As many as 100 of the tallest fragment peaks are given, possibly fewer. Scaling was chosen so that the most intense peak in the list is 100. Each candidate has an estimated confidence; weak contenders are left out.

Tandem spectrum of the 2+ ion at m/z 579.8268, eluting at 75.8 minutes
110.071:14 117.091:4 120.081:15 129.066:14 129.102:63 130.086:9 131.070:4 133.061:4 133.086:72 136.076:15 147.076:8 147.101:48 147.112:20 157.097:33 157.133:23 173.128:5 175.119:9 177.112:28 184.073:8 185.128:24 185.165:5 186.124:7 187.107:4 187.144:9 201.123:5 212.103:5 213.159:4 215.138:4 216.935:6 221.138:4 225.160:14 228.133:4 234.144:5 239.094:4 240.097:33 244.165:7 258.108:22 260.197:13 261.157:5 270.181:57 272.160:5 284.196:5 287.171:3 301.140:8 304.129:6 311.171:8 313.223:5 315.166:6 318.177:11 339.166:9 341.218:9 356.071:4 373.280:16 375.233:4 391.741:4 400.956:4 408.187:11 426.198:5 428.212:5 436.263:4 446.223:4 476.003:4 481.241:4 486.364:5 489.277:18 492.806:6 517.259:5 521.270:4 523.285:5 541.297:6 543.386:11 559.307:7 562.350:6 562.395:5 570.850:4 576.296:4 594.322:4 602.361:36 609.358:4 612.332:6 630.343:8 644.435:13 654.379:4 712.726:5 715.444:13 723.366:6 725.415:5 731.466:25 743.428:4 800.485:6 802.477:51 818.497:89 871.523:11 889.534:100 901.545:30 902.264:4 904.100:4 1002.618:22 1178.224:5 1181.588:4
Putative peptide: EQVSILNSLR [very high, 99%]
Mods: none
Calculated mass: 1157.6404 Da
Precursor mass error: -1.2 ppm
Matched intensity: 17%
Backbone bonds with an ion: 7 of 9
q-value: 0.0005
Fragment annotation: y7 = 802.477 | y5 = 602.361 | b2-H2O = 240.097 | y8 = 901.545 | b2 = 258.108 | y4 = 489.277 | y6 = 715.444 | b3-H2O = 339.166 | y1 = 175.119 | b4-H2O = 426.198 | y3 = 375.233

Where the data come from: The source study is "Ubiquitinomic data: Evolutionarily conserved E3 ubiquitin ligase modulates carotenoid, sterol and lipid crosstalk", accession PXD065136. Organism(s): Phaffia rhodozyma. The sample: strain: CBS 6938; material: cells; time: 12 h culture; extract: K-ε-GG ubiquitin remnant peptide enrichment. Digestion enzyme: trypsin. Acquired on Q Exactive HF-X with HCD.